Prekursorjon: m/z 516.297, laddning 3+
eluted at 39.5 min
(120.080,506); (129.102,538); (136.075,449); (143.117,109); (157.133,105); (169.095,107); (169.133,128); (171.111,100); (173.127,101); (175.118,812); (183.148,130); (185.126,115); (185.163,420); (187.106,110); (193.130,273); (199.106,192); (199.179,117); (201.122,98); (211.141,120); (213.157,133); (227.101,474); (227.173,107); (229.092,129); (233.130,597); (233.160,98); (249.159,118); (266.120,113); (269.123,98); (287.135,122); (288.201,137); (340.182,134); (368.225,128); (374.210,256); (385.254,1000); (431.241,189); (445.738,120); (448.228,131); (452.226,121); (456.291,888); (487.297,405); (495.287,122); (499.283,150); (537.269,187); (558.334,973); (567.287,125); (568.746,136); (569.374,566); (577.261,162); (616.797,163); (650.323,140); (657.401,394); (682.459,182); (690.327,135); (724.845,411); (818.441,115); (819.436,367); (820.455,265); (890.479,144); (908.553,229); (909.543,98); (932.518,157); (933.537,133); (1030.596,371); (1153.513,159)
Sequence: M(ox)IGAKPLYVALAQR (0.99)
Mods: oxidation on M1
Monoisotopic mass: 1545.8701 Da
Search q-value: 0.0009
Ions assigned:
(120.080,506) "unknown"; (129.102,538) "unknown"; (136.075,449) "immonium Y"; (143.117,109) "unknown"; (157.133,105) "unknown"; (169.095,107) "unknown"; (169.133,128) "unknown"; (171.111,100) "unknown"; (173.127,101) "unknown"; (175.118,812) "y1+"; (183.148,130) "unknown"; (185.126,115) "unknown"; (185.163,420) "unknown"; (187.106,110) "unknown"; (193.130,273) "unknown"; (199.106,192) "unknown"; (199.179,117) "unknown"; (201.122,98) "unknown"; (211.141,120) "unknown"; (213.157,133) "unknown"; (227.101,474) "unknown"; (227.173,107) "unknown"; (229.092,129) "unknown"; (233.130,597) "a2+"; (233.160,98) "unknown"; (249.159,118) "unknown"; (266.120,113) "unknown"; (269.123,98) "unknown"; (287.135,122) "unknown"; (288.201,137) "unknown"; (340.182,134) "unknown"; (368.225,128) "unknown"; (374.210,256) "y3+"; (385.254,1000) "unknown"; (431.241,189) "unknown"; (445.738,120) "b8++"; (448.228,131) "unknown"; (452.226,121) "unknown"; (456.291,888) "unknown"; (487.297,405) "y4+"; (495.287,122) "b9++"; (499.283,150) "unknown"; (537.269,187) "unknown"; (558.334,973) "y5+"; (567.287,125) "unknown"; (568.746,136) "unknown"; (569.374,566) "unknown"; (577.261,162) "unknown"; (616.797,163) "unknown"; (650.323,140) "unknown"; (657.401,394) "y6+"; (682.459,182) "unknown"; (690.327,135) "unknown"; (724.845,411) "unknown"; (818.441,115) "unknown"; (819.436,367) "unknown"; (820.455,265) "y7+"; (890.479,144) "b8+"; (908.553,229) "unknown"; (909.543,98) "unknown"; (932.518,157) "unknown"; (933.537,133) "y8+"; (1030.596,371) "y9+"; (1153.513,159) "unknown"

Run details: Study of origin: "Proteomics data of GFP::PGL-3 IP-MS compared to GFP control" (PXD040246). The sample was taken from Caenorhabditis elegans. Proteins were proteolysed with trypsin. Which instrument and fragmentation? Orbitrap Exploris 480 and HCD.